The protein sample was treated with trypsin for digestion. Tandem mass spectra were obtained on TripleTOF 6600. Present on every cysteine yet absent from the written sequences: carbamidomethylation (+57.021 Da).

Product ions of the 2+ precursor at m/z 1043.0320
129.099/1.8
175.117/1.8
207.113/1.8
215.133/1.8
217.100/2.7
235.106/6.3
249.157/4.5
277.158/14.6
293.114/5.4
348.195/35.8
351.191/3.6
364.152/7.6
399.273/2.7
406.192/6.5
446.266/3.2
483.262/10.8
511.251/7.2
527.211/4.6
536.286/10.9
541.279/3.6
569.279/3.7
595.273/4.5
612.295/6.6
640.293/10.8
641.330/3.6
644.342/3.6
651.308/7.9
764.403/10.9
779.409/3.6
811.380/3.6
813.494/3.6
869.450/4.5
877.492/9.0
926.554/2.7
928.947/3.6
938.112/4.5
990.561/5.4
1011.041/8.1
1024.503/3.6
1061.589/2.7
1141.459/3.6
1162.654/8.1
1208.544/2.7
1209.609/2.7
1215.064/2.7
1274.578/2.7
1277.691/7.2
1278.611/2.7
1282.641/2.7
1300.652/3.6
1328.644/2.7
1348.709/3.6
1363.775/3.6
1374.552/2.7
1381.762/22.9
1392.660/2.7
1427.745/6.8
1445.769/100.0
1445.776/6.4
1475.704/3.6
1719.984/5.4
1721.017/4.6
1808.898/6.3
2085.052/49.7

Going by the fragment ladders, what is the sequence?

With a charge of 2+, the precursor at m/z 1043.0320 amounts to 2084.049 Da as a neutral molecule.

y ladder as read from the C-terminus, with water plus a proton (19.018) as the base:
y? 536.286: +517.268 = a gap of unknown composition
y? 651.308: +115.022 = D
y? 764.403: +113.095 = L/I
y? 877.492: +113.089 = L/I
y? 990.561: +113.069 = L/I
y? 1061.589: +71.028 = A
y? 1162.654: +101.065 = T
y? 1277.691: +115.037 = D
y? 1348.709: +71.018 = A
y? 1445.769: +97.060 = P
y? 1808.898: +363.129 = a gap of unknown composition
MH+ minus the last y ion: 276.16 = perhaps L/I + Y (order unknown)

Starting from a proton (1.007), the b series reads from the N-terminus:
b2 277.158: +276.151 = perhaps L/I + Y (order unknown)
b3 348.195: +71.037 = A
b4 511.251: +163.056 = Y
b5 640.293: +129.042 = E

What the steps support is <gap 276.151>AYEPADTALLLD<gap 517.268>; they leave the rest open. Mass does not tell L from I, so L stands for either.

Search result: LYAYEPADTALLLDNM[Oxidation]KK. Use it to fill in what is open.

Gap 276.151 -> LY (276.147)
Gap 517.268 -> NM[Oxidation]KK (517.268)
Calculated mass 2084.050 Da; observed 2084.049 Da.

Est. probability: 0.99
Explained peaks:
  536.29 y4
  651.31 y5
  764.40 y6
  877.49 y7
  990.56 y8
  1061.59 y9
  1162.65 y10
  1277.69 y11
  1348.71 y12
  1445.77 y13
  869.45 y15(2+)
  1808.90 y16
  277.16 b2
  348.20 b3
  511.25 b4
  640.29 b5
  1381.76 y13-CH4SO
  1427.75 y13-H2O
  779.41 y14-NH3(2+)
  249.16 a2
  483.26 a4
  1011.04 parent-CH4SO(2+)
  2085.05 parent
  207.11 internal YA-CO
  235.11 internal YA
  293.11 internal YE
  364.15 internal AYE
  527.21 internal YAYE